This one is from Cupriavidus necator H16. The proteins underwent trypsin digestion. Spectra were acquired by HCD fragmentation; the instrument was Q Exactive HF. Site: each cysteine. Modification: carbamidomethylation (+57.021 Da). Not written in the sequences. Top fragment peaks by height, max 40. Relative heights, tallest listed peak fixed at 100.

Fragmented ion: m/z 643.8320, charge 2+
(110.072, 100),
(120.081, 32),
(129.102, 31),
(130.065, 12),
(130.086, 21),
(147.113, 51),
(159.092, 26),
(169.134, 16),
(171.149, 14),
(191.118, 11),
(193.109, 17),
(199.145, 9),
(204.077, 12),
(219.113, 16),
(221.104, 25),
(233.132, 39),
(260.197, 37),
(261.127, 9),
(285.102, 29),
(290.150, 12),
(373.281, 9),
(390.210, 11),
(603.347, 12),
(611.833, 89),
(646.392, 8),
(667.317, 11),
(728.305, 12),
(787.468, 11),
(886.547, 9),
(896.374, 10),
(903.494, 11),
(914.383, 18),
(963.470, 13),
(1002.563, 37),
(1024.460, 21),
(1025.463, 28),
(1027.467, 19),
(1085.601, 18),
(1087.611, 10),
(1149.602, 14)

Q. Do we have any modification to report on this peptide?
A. Yes, this peptide carries oxidation on M2.

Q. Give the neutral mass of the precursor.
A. The m/z less the proton mass (1.00728), all multiplied by 2, is 1285.649 Da.

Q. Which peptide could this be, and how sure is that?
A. HM(+15.99)VQESWLLK (prob. 99%)

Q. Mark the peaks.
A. 110.07 is imm H | 129.10 is y1-H2O | 130.09 is y1-NH3 | 147.11 is y1 | 159.09 is imm W | 221.10 is b2-CH4SO | 260.20 is y2 | 285.10 is b2 | 373.28 is y3 | 611.83 is p-CH4SO^2 | 646.39 is y5 | 728.31 is b6 | 896.37 is b7-H2O | 903.49 is y7 | 914.38 is b7 | 963.47 is b8-CH4SO | 1002.56 is y8 | 1027.47 is b8 | 1085.60 is y9-CH4SO | 1149.60 is y9

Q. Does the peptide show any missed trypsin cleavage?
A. None present.

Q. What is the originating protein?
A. Acetyl-CoA C-acyltransferase (H16_A1528, Q0KBG1), residues 130 to 139.

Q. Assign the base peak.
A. Ion: imm H. m/z: 110.072. Corresponds to the immonium ion of histidine.